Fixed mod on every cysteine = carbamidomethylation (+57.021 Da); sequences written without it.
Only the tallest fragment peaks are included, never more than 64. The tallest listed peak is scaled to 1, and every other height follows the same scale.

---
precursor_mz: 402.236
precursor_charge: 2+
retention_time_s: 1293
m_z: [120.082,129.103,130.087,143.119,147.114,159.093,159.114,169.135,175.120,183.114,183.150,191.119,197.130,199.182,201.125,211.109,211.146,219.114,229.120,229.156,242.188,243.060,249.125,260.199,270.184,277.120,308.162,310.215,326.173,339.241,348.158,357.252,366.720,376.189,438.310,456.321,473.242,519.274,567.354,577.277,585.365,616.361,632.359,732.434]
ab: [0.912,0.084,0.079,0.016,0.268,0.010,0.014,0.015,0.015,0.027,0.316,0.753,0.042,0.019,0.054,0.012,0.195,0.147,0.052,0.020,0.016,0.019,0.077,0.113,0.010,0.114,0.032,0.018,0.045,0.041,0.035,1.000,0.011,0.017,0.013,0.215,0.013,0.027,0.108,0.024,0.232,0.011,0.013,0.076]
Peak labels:
357.252 y3
120.082 Imm-F
191.119 a2
183.150 int. PI-CO
147.114 y1
585.365 y5
456.321 y4
211.146 int. PI
219.114 b2
277.120 int. FE
260.199 y2
567.354 y5-H2O
129.103 y1-H2O
130.087 y1-NH3
249.125 int. FE-CO
732.434 y6
201.125 int. EV-CO
229.120 int. EV
326.173 int. EVP
197.130 int. VP
339.241 y3-H2O
348.158 b3
308.162 int. EVP-H2O
310.215 int. VPI
376.189 int. FEV
242.188 y2-H2O
169.135 int. VP-CO
438.310 y4-H2O
473.242 int. FEVP
211.109 int. EV-H2O
366.720 y6 2+
Rank 1: AFEVPIK (very high)
Modified residues: none; Bond coverage: 6 of 6; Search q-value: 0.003; Protein match: Putative hydroxylamine oxidoreductase hao (hao, Q1Q5N7); Location: 423-429; Specificity: one end was not made by the enzyme

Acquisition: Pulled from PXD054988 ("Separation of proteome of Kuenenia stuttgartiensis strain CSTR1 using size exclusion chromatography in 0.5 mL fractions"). Biological source: Candidatus Kuenenia stuttgartensis. Proteins were subjected to digestion with trypsin. Recorded with HCD fragmentation (instrument: Orbitrap Fusion).